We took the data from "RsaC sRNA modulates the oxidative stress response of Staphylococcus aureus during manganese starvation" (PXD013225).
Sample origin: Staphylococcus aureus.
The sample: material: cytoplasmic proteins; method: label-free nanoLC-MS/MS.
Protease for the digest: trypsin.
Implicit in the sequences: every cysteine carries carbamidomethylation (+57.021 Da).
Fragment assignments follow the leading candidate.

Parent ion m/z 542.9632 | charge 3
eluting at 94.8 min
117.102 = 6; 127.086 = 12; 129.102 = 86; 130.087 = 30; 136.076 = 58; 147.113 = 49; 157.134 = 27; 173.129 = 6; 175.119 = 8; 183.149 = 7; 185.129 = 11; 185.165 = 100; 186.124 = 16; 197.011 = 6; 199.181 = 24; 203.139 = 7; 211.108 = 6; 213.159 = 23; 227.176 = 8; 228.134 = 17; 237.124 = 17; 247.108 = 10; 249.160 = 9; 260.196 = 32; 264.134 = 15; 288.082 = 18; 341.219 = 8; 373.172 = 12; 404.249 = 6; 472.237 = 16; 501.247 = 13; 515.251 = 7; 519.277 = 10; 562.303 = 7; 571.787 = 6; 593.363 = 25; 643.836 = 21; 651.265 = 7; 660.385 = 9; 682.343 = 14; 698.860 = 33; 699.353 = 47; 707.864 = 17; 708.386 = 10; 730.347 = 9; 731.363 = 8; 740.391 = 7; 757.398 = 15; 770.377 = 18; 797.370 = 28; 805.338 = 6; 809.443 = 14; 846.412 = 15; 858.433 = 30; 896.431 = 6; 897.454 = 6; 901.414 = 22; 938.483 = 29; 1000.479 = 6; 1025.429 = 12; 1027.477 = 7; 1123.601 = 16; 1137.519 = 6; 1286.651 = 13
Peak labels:
129.102,y_1-18
130.087,y_1-17
136.076,imm. Y
147.113,y_1
185.165,a_2
186.124,int(GK)
199.181,int(IL-28)
213.159,b_2
227.176,int(IL)
228.134,int(VQ)
260.196,y_2
341.219,b_3
562.303,y_10^2
593.363,y_5
643.836,y_11^2
698.860,y_12-18^2
699.353,y_12-17^2
707.864,y_12^2
708.386,y_6
757.398,y_13^2
809.443,y_7
938.483,y_8
1123.601,y_10
1286.651,y_11
Peptide: IVQYGKETDGYILK (prob. 0.99)
Elemental formula: C75H119N17O23
Calculated monoisotopic mass: 1625.8665 Da
Error: +0.8 ppm
Matched intensity: 61%
Bonds covered: 10 of 13
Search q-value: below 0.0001
Measured neutral mass: 1625.868 Da